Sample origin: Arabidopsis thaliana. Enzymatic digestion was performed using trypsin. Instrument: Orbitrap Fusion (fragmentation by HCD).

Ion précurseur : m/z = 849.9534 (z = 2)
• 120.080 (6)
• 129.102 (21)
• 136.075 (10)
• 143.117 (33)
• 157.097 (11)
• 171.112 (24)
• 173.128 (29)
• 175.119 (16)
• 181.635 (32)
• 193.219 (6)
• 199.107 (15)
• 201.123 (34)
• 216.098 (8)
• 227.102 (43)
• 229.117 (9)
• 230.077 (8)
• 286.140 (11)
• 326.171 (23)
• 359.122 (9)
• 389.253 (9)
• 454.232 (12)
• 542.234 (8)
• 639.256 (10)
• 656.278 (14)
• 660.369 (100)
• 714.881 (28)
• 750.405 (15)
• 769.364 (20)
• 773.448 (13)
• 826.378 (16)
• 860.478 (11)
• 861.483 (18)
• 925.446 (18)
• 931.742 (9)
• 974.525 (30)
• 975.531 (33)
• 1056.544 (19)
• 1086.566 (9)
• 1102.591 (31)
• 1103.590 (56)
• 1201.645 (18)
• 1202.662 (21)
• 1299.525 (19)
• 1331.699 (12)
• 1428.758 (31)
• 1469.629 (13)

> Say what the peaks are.
* 175.12 = y1
* 389.25 = y3
* 660.37 = y6
* 773.45 = y7
* 860.48 = y8
* 974.53 = y9
* 1102.59 = y10
* 1201.65 = y11
* 201.12 = b2
* 173.13 = a2
* 326.17 = int PEV
* 454.23 = int PEVQ
* 975.53 = y9 isotope

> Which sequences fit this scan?
SLAPEVQNSIPSSLTR
Estimated confidence: 0.99

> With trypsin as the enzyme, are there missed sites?
The peptide contains none.

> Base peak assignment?
mz=660.369; ion=y6; description=the last 6 residues (PSSLTR), charge 1+

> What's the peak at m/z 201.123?
Assignment for m/z 201.123: b2, i.e. the first 2 residues (SL), charge 1+.